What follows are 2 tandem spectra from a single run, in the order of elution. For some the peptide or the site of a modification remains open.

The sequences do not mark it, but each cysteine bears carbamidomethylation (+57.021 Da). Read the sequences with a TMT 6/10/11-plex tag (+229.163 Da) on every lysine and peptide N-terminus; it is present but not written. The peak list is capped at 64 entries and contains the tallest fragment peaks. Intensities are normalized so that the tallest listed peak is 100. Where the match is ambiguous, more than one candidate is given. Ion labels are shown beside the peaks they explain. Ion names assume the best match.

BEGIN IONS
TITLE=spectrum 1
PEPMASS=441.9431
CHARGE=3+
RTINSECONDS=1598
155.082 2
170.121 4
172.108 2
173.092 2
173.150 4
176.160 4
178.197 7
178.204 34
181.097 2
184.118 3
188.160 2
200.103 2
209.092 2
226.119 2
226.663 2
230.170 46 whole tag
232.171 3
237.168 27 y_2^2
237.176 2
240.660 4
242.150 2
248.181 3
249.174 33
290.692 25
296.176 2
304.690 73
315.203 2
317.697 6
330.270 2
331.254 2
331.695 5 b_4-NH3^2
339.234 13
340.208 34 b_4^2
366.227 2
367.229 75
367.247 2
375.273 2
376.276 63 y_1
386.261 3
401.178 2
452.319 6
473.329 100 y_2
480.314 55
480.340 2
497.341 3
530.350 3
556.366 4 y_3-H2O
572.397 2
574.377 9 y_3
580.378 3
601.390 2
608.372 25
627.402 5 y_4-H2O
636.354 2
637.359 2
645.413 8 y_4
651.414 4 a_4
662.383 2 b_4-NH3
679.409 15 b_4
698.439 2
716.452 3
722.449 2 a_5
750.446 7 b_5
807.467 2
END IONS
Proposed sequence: VNHVATPK
Conf.: low
Runners-up: n/a

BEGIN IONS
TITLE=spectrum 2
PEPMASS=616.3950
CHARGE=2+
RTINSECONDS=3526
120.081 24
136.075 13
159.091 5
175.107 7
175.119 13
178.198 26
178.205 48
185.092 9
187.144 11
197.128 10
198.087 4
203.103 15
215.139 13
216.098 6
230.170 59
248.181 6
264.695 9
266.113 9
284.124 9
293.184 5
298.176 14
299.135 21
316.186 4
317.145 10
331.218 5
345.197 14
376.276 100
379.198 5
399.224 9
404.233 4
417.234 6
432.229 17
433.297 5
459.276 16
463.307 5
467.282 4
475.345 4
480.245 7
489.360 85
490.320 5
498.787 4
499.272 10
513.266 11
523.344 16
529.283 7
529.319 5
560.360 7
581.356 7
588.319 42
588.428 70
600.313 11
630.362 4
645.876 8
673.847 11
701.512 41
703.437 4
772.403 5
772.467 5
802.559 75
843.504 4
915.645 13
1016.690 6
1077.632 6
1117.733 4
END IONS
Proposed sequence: not identified

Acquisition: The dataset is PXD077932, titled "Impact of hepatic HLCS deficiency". The material is from Mus musculus. Conditions of this sample: run type: fraction series; material: liver; genotype: Hlcs floxed; time: 24 h fasted; tmt mix: eGFP-injected control and iCre-injected Hlcs liver knockout; fraction: 6. The enzyme used for digestion was trypsin. For these measurements the instrument was Orbitrap Fusion Lumos and fragmentation was done by HCD.